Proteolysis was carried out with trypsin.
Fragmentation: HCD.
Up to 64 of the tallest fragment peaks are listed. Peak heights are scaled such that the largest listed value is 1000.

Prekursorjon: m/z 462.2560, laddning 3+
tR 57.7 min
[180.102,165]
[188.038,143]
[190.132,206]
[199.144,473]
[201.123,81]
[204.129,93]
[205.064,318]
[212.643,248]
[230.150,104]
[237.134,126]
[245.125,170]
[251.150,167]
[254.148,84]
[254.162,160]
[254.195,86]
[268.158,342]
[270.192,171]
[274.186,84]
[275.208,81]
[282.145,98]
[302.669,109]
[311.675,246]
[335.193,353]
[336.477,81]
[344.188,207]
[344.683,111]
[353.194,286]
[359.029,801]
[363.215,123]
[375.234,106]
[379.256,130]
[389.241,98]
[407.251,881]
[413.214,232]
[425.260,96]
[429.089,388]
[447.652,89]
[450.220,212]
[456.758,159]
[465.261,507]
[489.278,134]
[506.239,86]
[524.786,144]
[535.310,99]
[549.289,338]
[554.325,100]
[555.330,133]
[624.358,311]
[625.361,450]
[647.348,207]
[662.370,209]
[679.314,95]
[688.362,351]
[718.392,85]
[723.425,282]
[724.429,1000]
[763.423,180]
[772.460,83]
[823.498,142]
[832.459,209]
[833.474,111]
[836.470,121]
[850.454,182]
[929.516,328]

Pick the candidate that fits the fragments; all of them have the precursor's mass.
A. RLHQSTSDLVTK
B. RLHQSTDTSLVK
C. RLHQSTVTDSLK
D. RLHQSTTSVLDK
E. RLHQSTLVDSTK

(E)

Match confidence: 99%
Peak labels: 407.251 [b3]; 335.193 [y3]; 268.158 [b4²⁺]; 549.289 [y5]; 353.194 [b6-H2O²⁺]; 311.675 [b5²⁺]; 450.220 [y4]; 662.370 [y6]; 850.454 [y8]; 763.423 [y7]; 270.192 [b2]; 379.256 [a3]; 836.470 [b7]; 302.669 [b5-H2O²⁺]; 230.150 [y2-H2O]; 535.310 [b4]; 389.241 [b3-H2O]; 204.129 [b3²⁺]